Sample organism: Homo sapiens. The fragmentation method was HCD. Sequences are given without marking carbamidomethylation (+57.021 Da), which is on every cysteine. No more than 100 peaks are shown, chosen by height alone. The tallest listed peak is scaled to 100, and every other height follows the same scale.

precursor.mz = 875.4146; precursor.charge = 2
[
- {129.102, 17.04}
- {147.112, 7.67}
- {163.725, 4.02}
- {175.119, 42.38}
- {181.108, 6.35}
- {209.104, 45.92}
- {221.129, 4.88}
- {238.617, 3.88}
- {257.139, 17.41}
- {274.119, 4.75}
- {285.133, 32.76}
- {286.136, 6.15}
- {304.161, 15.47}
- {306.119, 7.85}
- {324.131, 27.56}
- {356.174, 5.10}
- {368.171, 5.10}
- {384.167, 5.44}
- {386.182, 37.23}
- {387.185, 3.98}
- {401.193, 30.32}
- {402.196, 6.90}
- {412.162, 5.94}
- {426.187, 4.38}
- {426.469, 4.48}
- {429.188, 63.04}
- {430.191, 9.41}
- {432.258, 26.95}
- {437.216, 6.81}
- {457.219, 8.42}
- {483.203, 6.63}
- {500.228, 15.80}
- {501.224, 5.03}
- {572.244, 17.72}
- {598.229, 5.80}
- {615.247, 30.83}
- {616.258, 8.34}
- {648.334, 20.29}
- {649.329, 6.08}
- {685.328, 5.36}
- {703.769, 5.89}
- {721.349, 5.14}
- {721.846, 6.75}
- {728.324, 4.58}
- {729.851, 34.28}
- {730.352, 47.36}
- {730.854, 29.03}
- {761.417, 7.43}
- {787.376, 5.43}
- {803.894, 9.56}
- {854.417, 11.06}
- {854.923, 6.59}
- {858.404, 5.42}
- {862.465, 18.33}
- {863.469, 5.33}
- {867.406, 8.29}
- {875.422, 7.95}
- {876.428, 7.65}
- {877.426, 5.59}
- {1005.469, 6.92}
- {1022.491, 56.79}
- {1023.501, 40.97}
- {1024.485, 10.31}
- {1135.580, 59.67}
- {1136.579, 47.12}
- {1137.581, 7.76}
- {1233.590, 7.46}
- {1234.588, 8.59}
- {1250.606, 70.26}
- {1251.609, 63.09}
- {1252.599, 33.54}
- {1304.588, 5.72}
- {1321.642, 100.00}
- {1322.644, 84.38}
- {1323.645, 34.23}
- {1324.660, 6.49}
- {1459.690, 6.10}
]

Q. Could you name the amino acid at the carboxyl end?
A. R (arginine).

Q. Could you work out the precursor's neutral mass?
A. The m/z less the proton mass (1.00728), all multiplied by 2, is 1748.815 Da.

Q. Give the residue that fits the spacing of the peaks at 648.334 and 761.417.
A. The residue mass of leucine or isoleucine (L/I) is 113.084, which matches the gap of 113.083.

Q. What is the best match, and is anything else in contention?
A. (+43.01)-TFHADICTLSEKER (99%)

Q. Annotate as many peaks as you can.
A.
* 175.12 = y1
* 181.11 = int HA-28
* 209.10 = int HA
* 257.14 = int FH-28
* 274.12 = b2-18
* 285.13 = int FH
* 286.14 = int FH M+1
* 304.16 = y2
* 324.13 = int HAD
* 356.17 = int FHA
* 387.19 = int EKE
* 401.19 = a3
* 402.20 = a3 M+1
* 429.19 = b3
* 430.19 = b3 M+1
* 432.26 = y3
* 437.22 = int HADI
* 500.23 = b4
* 615.25 = b5
* 648.33 = y5
* 721.35 = y12-17^2
* 721.85 = y12-17^2 M+1
* 729.85 = y12^2
* 730.35 = y12^2 M+1
* 730.85 = y12^2 M+2
* 761.42 = y6
* 862.47 = y7
* 863.47 = y7 M+1
* 875.42 = prec^2
* 1005.47 = y8-17
* 1022.49 = y8
* 1023.50 = y8 M+1
* 1135.58 = y9
* 1136.58 = y9 M+1
* 1137.58 = y9 M+2
* 1233.59 = y10-17
* 1234.59 = y10-17 M+1
* 1250.61 = y10
* 1251.61 = y10 M+1
* 1321.64 = y11
* 1322.64 = y11 M+1
* 1323.65 = y11 M+2

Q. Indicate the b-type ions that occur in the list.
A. b3, b4 and b5.

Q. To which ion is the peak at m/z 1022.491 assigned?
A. For m/z 1022.491, the assignment is y8: the last 8 residues (CTLSEKER), charge 1+.

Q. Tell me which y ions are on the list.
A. y1, y2, y3, y5, y6, y7, y8, y9, y10, y11 and y12.

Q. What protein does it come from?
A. Albumin (ALB, P02768), residues 532 to 545.